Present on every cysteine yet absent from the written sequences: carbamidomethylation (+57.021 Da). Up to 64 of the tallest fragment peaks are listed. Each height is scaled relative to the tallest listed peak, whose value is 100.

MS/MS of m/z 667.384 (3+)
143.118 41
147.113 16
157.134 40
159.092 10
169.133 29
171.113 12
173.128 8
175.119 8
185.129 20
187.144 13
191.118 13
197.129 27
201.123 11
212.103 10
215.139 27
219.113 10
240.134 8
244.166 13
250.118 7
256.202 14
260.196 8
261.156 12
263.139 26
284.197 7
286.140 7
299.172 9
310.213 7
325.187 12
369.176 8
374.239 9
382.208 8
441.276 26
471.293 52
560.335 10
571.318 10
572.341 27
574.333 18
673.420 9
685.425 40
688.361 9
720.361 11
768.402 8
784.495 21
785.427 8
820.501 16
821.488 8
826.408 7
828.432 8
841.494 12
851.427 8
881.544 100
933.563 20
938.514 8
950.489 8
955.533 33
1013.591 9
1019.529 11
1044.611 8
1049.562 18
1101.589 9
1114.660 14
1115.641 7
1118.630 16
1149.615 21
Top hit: GIQKFPGINYPVLTPNLK selected as M+1
Match probability: 0.90
Chemical formula: C95H151N23O24
Explained intensity: 56%
Cleavages seen: 13 of 17
Protein match: Hydroxymethylglutaryl-CoA lyase, mitochondrial (HMGCL, P35914)
Residues: 94-111
Species: Homo sapiens
Neutral mass: 1999.130 Da (M+1 peak)
Stretches of unproven order: G1-I2, K4-F5, P6-I8
Identified fragments: 143.118 (a2); 147.113 (y1); 169.133 (PV-CO internal); 171.113 (b2); 187.144 (LT-CO internal); 197.129 (PV internal); 212.103 (PN internal); 215.139 (LT internal); 260.196 (y2); 299.172 (b3); 310.213 (PVL internal); 325.187 (PNL internal); 374.239 (y3); 382.208 (PGIN internal); 441.276 (y8++); 471.293 (y4); 571.318 (y10-NH3++); 572.341 (y5); 574.333 (b5); 685.425 (y6); 784.495 (y7); 841.494 (b8); 881.544 (y8); 938.514 (b9-NH3); 955.533 (b9); 1044.611 (y9)

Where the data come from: The sample originates from Homo sapiens. Digestion was done with trypsin. Peptide fragmentation: HCD.